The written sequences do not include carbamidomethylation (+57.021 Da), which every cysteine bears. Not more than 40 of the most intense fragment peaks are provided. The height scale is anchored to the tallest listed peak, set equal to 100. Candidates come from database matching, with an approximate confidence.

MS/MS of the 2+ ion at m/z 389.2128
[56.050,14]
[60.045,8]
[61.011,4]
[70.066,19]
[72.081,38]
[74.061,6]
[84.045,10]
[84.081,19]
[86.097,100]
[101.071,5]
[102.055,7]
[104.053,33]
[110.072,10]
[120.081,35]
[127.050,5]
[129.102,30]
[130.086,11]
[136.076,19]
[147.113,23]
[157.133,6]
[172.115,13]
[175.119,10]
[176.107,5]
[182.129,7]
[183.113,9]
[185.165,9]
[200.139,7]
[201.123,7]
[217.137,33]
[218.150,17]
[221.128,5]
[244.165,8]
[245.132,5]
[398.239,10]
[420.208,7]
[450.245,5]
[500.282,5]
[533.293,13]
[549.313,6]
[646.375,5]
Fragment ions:
ion	m/z
y1 +K	147.113
y2 +A	218.150
y4 +SD	420.208
y5 +L	533.293
y6 +L	646.375
b2 +ML	245.132
y1-H2O	129.102
y1-NH3	130.086
y2-H2O	200.139
y2-NH3	201.123
a2	217.137
Imm-S	60.045
Imm-K-NH3	84.081
Imm-L/I	86.097
Imm-M	104.053
Top hit: MLLSDAK
Confidence: 99%
Modified residues: none
Precursor mass error: +1.1 ppm
Cleavages seen: 5 of 6
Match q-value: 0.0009
Taxon: Sparus aurata
Precursor neutral mass: 776.411 Da
Order not shown by the fragments: S4-D5

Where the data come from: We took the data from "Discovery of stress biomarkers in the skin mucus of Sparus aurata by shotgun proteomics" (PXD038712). Organism of origin: Sparus aurata. Skin mucus diluted, solubilised with DTT/EDTA buffer, cleaned up with a 2D clean-up kit, SP3 preparation, trypsin/LysC digestion; nanoLC C18 (50 cm) on Q Exactive, positive DDA top-10 HCD. Recorded for this sample: material: skin mucus; treatment: hypoxia. Protein cleavage by trypsin. Acquired on Q Exactive.